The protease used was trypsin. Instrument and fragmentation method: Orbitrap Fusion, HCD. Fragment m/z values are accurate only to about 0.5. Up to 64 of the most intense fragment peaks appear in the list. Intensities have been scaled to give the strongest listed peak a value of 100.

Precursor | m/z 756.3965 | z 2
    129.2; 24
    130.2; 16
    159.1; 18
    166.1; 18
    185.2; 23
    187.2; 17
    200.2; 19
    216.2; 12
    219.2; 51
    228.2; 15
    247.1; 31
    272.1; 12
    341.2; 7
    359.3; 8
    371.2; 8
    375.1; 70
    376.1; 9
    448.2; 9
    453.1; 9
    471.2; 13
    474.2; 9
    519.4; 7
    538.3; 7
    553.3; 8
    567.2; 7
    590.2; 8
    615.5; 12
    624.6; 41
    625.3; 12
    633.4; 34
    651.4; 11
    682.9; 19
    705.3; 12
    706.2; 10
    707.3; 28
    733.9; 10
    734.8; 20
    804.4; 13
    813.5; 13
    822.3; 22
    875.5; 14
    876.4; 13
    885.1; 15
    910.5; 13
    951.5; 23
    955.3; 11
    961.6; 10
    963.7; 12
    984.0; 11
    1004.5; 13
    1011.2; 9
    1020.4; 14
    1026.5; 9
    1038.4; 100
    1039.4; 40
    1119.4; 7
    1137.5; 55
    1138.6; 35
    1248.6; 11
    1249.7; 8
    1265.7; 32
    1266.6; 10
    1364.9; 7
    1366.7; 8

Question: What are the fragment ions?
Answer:
m/z 219.2: a2
m/z 247.1: b2
m/z 375.1: b3
m/z 376.1: b3 13C
m/z 474.2: b4
m/z 553.3: b10(2+)
m/z 633.4: y11(2+)
m/z 682.9: y12(2+)
m/z 707.3: y6
m/z 822.3: y7
m/z 951.5: y8
m/z 1038.4: y9
m/z 1039.4: y9 13C
m/z 1119.4: y10-18
m/z 1137.5: y10
m/z 1138.6: y10 13C
m/z 1248.6: y11-17
m/z 1249.7: y11-17 13C
m/z 1265.7: y11
m/z 1266.6: y11 13C

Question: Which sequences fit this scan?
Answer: FVQVSEDSGRLFK
Match confidence: very strong, 99%

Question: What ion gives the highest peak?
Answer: m/z 1038.4 is due to y9, that is, the last 9 residues (SEDSGRLFK), charge 1+.